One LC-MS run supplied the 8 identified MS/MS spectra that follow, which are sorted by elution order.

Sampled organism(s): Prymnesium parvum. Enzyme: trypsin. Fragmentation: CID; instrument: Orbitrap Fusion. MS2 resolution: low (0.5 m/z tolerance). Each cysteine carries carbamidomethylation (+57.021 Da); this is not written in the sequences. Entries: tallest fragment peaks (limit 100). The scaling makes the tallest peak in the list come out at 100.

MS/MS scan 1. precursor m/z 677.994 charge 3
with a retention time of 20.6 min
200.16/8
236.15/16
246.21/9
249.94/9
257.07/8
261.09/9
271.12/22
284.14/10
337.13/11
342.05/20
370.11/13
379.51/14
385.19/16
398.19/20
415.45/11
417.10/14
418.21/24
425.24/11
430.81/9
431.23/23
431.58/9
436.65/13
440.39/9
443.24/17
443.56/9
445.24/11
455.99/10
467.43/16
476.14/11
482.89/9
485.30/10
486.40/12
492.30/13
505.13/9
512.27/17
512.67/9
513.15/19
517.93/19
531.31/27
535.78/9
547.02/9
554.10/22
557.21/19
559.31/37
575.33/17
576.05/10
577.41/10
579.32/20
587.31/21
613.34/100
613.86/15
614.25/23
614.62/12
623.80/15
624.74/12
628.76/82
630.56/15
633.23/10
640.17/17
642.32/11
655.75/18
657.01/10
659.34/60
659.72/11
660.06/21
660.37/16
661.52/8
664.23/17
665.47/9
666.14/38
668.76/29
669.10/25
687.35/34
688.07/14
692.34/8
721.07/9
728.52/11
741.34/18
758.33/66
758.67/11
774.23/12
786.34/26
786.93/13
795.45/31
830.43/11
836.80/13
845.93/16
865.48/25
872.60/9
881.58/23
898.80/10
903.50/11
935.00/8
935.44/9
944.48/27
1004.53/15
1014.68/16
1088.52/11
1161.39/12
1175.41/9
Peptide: AAQATGSGQTSQSVAQQQQR (secure, 99%)
Calculated mass: 2030.9730 Da
Explained peaks: b3 (271.12) | b5-H2O (425.24) | y3 (431.23) | b5 (443.24) | y4 (559.31) | b7 (587.31) | b14-H2O++ (628.76) | y5 (687.35) | y6-NH3 (741.34) | y6 (758.33) | y15++ (795.45) | y16++ (845.93) | b18++ (865.48) | y17++ (881.58) | y8 (944.48) | b12 (1088.52)

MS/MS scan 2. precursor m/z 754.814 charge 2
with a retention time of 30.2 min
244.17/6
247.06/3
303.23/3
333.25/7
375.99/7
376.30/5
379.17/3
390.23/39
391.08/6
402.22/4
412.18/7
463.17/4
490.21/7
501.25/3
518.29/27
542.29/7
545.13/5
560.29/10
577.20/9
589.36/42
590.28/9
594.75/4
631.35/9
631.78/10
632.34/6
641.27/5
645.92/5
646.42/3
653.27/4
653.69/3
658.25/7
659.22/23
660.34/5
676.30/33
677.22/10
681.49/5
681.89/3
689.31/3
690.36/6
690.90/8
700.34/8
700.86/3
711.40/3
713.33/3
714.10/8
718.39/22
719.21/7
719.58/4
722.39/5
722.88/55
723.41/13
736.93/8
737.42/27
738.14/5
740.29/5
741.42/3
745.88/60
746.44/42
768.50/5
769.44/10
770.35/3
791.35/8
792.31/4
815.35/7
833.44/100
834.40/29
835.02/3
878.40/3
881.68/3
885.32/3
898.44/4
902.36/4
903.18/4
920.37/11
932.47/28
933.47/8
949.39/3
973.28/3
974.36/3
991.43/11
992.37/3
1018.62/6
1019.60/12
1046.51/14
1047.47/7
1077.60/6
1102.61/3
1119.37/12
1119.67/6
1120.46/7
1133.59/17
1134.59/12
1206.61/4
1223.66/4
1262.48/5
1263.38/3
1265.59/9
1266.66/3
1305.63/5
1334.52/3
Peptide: MDESNVDEAQGGTR (secure, 99%)
Calculated mass: 1507.6209 Da
Explained peaks: b2 (247.06) | y3 (333.25) | b3 (376.30) | y4 (390.23) | y4 isotope (391.08) | b4 (463.17) | y5-NH3 (501.25) | y5 (518.29) | b5-NH3 (560.29) | b5 (577.20) | y6 (589.36) | y6 isotope (590.28) | y12++ (631.78) | b6-H2O (658.25) | b6-NH3 (659.22) | b6-NH3 isotope (660.34) | b6 (676.30) | b6 isotope (677.22) | y7-H2O (700.34) | y7 (718.39) | y7 isotope (719.21) | precursor-H2O++ (745.88) | b7 (791.35) | b7 isotope (792.31) | y8-H2O (815.35) | y8 (833.44) | y8 isotope (834.40) | b8-H2O (902.36) | b8 (920.37) | y9 (932.47) | y9 isotope (933.47) | b9 (991.43) | b9 isotope (992.37) | y10 (1046.51) | y10 isotope (1047.47) | b10 (1119.37) | y11 (1133.59) | y11 isotope (1134.59) | b13 (1334.52)

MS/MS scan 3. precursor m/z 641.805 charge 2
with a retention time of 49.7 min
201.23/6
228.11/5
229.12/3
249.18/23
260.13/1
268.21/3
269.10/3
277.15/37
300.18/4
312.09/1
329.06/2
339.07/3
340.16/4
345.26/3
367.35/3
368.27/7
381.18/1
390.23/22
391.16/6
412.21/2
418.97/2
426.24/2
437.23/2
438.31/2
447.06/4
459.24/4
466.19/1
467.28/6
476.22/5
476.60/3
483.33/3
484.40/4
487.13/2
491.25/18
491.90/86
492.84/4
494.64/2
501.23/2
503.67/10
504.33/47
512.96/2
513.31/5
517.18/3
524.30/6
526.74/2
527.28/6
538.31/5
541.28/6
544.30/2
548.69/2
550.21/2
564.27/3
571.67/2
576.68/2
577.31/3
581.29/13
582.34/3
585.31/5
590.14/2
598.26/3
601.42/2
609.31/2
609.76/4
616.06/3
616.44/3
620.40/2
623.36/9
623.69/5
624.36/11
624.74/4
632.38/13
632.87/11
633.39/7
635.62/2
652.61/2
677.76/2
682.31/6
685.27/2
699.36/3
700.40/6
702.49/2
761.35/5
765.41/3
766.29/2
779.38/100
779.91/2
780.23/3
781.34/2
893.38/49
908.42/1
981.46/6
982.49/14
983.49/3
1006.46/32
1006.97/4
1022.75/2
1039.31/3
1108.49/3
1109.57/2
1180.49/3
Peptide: IYLNPTGSM(ox)DR (secure, 99%)
Calculated mass: 1281.6023 Da
Explained peaks: a2 (249.18) | b2 (277.15) | b3 (390.23) | b3 isotope (391.16) | y3 (437.23) | a4 (476.22) | y9++ (503.67) | b4 (504.33) | y4 (524.30) | y5-NH3 (564.27) | y5 (581.29) | y5 isotope (582.34) | y10++ (585.31) | precursor-H2O++ (632.87) | y6 (682.31) | b6 (702.49) | y7-H2O (761.35) | y7 (779.38) | y8 (893.38) | y9 (1006.46) | b10 (1108.49) | b10 isotope (1109.57)

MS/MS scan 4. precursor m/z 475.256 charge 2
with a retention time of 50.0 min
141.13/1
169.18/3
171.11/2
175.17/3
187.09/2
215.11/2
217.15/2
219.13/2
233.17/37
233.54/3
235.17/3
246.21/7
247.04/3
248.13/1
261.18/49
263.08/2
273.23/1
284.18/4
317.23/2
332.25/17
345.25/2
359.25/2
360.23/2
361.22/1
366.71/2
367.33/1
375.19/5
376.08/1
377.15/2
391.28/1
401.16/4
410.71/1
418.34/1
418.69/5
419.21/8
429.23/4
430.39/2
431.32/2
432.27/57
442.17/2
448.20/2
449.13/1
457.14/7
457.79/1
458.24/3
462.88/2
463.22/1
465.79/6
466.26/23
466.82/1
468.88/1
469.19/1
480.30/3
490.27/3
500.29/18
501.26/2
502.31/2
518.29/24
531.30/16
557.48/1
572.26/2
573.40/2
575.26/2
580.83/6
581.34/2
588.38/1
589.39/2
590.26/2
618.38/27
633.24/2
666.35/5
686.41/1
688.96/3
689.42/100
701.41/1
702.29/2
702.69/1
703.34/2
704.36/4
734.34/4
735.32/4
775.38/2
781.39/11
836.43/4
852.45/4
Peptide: LFASVGEAR (secure, 99%)
Calculated mass: 948.5029 Da
Explained peaks: y1 (175.17) | a2 (233.17) | y2 (246.21) | b2 (261.18) | b3 (332.25) | y3 (375.19) | y3 isotope (376.08) | b4-H2O (401.16) | y8++ (418.69) | b4 (419.21) | y4 (432.27) | precursor-H2O++ (466.26) | b5-H2O (500.29) | b5-H2O isotope (501.26) | b5 (518.29) | y5 (531.30) | b6 (575.26) | y6 (618.38) | y7 (689.42) | b7 (704.36) | b8 (775.38) | y8 (836.43)

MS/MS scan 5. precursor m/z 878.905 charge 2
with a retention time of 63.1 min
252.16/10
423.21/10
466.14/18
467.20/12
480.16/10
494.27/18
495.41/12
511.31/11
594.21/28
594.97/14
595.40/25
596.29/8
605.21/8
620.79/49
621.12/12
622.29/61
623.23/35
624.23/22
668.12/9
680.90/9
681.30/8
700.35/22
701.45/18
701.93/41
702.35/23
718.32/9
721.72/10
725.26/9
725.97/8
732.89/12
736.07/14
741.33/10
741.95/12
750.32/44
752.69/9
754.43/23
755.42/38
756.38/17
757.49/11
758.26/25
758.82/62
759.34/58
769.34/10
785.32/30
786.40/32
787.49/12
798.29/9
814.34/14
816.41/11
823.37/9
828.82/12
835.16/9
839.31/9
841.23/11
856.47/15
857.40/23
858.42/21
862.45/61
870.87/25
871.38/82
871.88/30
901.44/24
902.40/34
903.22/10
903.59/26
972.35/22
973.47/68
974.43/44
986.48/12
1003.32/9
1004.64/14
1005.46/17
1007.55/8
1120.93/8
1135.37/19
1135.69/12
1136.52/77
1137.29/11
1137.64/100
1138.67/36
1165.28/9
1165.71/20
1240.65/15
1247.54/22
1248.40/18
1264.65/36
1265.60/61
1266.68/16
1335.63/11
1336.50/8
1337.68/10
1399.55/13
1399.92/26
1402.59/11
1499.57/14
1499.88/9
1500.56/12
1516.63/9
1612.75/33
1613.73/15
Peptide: IENHQYAFCGGGYIK (probable, 90%)
Calculated mass: 1755.8039 Da
Explained peaks: y3 (423.21) | a4 (466.14) | y4 (480.16) | b4 (494.27) | y6 (594.21) | b5-NH3 (605.21) | b5 (622.29) | y7 (754.43) | b6 (785.32) | b7-NH3 (839.31) | b7 (856.47) | y8 (901.44) | y9 (972.35) | b8-NH3 (986.48) | b8 (1003.32) | y10 (1135.37)

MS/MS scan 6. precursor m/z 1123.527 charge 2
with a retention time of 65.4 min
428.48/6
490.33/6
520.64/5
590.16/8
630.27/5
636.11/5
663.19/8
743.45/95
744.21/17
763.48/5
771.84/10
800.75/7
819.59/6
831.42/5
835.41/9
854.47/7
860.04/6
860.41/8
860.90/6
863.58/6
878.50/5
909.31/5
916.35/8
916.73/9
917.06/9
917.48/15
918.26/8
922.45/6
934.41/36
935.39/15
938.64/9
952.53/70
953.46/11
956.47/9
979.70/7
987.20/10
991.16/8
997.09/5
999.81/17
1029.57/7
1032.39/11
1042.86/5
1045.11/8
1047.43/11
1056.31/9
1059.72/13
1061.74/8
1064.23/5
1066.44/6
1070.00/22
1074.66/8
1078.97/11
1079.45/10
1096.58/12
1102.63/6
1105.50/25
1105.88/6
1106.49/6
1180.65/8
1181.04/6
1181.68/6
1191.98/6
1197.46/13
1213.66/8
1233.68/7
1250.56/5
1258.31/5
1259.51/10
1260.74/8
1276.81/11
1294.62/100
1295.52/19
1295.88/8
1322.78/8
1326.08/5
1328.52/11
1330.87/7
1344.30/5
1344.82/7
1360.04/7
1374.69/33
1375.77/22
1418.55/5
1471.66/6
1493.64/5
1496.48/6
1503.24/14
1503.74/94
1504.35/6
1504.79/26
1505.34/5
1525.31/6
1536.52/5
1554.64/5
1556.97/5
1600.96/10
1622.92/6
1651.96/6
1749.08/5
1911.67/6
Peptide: ASAAHPQSTTPPLDEPPDVSSAA (secure, 99%)
Calculated mass: 2245.0499 Da
Explained peaks: b7 (663.19) | y8 (743.45) | y9-H2O (854.47) | b10-H2O (934.41) | b10 (952.53) | b10 isotope (953.46) | b19++ (956.47) | y10 (987.20) | b11-NH3 (1032.39) | b22++ or y22-H2O++ (1078.97) | y12 (1197.46) | b13 (1259.51) | y13 (1294.62) | y13 isotope (1295.52) | b14 (1374.69) | b14 isotope (1375.77) | b15 (1503.74) | b16 (1600.96)

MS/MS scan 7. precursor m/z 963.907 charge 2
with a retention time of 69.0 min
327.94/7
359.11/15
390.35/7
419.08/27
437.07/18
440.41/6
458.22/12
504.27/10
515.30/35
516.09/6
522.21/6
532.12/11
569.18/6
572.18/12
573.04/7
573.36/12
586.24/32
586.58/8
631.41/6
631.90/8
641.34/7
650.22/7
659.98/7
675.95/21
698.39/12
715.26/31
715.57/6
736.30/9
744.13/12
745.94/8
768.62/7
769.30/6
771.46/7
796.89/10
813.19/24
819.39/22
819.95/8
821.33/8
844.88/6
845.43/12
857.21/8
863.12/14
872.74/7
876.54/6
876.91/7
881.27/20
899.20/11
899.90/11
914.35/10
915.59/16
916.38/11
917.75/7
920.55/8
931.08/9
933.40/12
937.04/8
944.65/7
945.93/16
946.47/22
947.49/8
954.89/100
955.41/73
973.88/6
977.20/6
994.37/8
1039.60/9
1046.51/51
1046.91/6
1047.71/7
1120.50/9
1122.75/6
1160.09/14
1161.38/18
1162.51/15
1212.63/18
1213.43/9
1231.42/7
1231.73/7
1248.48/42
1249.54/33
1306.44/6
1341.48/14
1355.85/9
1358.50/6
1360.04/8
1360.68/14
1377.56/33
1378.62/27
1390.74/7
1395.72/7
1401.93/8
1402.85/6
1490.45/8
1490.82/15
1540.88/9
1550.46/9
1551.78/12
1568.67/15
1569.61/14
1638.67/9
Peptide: ECFIESDMAEEARPDK (secure, 99%)
Calculated mass: 1925.8135 Da
Explained peaks: y3 (359.11) | b3-H2O (419.08) | b3 (437.07) | y8++ (458.22) | y4 (515.30) | a4 (522.21) | b4-H2O (532.12) | y5-NH3 (569.18) | y5 (586.24) | y6-NH3 (698.39) | y6 (715.26) | y13++ (745.94) | y14++ (819.39) | b7-H2O (863.12) | b7 (881.27) | y8 (915.59) | precursor-H2O++ (954.89) | b8-H2O (994.37) | y9 (1046.51) | y10 (1161.38) | y10 isotope (1162.51) | y11-NH3 (1231.42) | y11 (1248.48) | y11 isotope (1249.54) | b11 (1341.48) | y12 (1377.56) | y12 isotope (1378.62) | y13 (1490.82) | b13-H2O (1550.46) | b13 (1568.67) | b13 isotope (1569.61)

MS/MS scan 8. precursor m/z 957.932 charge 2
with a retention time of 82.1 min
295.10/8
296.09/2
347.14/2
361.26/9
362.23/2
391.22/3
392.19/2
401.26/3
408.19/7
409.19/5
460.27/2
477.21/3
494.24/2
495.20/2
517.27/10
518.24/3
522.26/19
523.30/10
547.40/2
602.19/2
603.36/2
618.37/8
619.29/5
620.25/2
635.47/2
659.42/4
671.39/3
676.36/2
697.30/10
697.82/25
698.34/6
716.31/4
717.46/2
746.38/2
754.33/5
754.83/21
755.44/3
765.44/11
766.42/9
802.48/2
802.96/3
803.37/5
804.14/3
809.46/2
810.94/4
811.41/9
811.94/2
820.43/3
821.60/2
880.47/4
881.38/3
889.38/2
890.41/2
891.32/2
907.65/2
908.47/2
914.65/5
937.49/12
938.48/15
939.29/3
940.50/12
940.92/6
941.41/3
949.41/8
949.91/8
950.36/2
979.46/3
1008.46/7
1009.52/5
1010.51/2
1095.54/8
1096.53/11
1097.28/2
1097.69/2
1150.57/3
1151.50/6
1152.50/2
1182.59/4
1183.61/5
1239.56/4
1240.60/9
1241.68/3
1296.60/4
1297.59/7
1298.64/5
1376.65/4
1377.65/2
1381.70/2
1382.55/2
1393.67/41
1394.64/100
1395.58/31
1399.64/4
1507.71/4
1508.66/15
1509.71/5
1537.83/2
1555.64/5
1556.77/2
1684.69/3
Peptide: MYLNPGGSSAGDFTGVEGR (secure, 99%)
Calculated mass: 1913.8578 Da
Explained peaks: b2 (295.10) | y3 (361.26) | y3 isotope (362.23) | b3-NH3 (391.22) | b3 (408.19) | y4 (460.27) | a4 (494.24) | y5 (517.27) | y5 isotope (518.24) | b4 (522.26) | b5-NH3 (602.19) | y6 (618.37) | b5 (619.29) | b5 isotope (620.25) | b6-NH3 (659.42) | b6 (676.36) | y15++ (697.82) | b7-NH3 (716.31) | b7-NH3 isotope (717.46) | y16++ (754.83) | y7 (765.44) | b8-NH3 (803.37) | y17++ (810.94) | b8 (820.43) | b8 isotope (821.60) | y8 (880.47) | b9-H2O (889.38) | b9-NH3 (890.41) | y9 (937.49) | y10 (1008.46) | y10 isotope (1009.52) | y11 (1095.54) | b12 (1150.57) | y12 (1182.59) | y13 (1239.56) | y14 (1296.60) | b13 (1297.59) | b13 isotope (1298.64) | y15-NH3 (1376.65) | y15-NH3 isotope (1377.65) | b14-NH3 (1381.70) | b14-NH3 isotope (1382.55) | y15 (1393.67) | y16 (1507.71)